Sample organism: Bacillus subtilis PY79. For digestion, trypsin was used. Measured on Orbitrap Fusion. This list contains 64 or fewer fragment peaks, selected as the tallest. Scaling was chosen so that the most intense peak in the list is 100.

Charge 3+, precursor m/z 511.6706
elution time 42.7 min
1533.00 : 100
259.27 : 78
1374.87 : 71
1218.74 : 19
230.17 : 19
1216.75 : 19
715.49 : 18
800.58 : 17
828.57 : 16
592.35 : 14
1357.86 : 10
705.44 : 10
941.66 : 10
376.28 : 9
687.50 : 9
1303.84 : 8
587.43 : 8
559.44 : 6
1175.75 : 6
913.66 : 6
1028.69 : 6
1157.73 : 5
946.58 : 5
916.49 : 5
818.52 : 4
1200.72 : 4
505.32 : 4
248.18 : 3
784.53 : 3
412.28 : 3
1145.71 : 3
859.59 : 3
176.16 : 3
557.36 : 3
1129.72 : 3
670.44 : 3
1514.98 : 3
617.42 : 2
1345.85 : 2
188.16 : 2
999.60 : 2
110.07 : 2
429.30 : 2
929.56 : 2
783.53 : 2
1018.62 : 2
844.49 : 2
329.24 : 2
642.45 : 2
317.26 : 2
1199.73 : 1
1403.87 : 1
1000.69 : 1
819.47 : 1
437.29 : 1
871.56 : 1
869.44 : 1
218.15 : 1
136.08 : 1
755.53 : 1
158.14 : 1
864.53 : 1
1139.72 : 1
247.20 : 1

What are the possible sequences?
[TMT6plex]-K[TMT6plex]QLLSEK[TMT6plex]
Match confidence: 0.99

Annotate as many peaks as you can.
ion	m/z
tag ion	230.17
y1	376.28
y2	505.32
a1	559.44
b1	587.43
y3	592.35
a2	687.50
y4	705.44
b2	715.49
a3	800.58
y5	818.52
b3	828.57
a4	913.66
y6-NH3	929.56
b4	941.66
y6	946.58
a5	1000.69
b5	1028.69
b6-H2O	1139.72
b6	1157.73
parent	1533.00

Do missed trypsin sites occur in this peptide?
1 in total, after K1.